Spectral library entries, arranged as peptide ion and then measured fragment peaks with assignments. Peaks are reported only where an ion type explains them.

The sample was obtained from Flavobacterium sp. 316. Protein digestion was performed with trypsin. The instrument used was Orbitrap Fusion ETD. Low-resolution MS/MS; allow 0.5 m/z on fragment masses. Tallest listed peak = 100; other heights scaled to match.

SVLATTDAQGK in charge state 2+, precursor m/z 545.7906
[129.10,8] (y1-H2O)
[147.21,4] (y1)
[159.12,100] (a2)
[187.11,52] (b2)
[204.25,8] (y2)
[300.20,17] (b3)
[314.28,6] (y3-H2O)
[315.17,9] (y3-NH3)
[332.24,11] (y3)
[371.35,4] (b4)
[387.37,10] (y8-H2O²⁺)
[403.32,19] (y4)
[404.36,3] (y4 13C)
[454.36,2] (b5-H2O)
[500.34,2] (y5-H2O)
[518.26,12] (y5)
[555.31,2] (b6-H2O)
[619.37,15] (y6)
[620.40,4] (y6 13C)
[702.32,3] (y7-H2O)
[720.46,36] (y7)
[721.40,14] (y7 13C)
[773.39,10] (y8-H2O)
[791.43,50] (y8)
[792.44,16] (y8 13C)
[886.45,3] (y9-H2O)
[904.49,22] (y9)
[905.50,12] (y9 13C)
Est. probability: 99%

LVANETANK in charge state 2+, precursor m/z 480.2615
[129.09,100] (y1-H2O)
[147.16,20] (y1)
[185.27,29] (a2)
[195.21,2] (b2-H2O)
[213.17,8] (b2)
[261.19,7] (y2)
[332.24,5] (y3)
[424.00,9] (y8²⁺)
[433.32,5] (y4)
[562.35,4] (y5)
[747.40,17] (y7)
[748.35,3] (y7 13C)
[846.48,9] (y8)
[847.36,6] (y8 13C)
Est. probability: 99%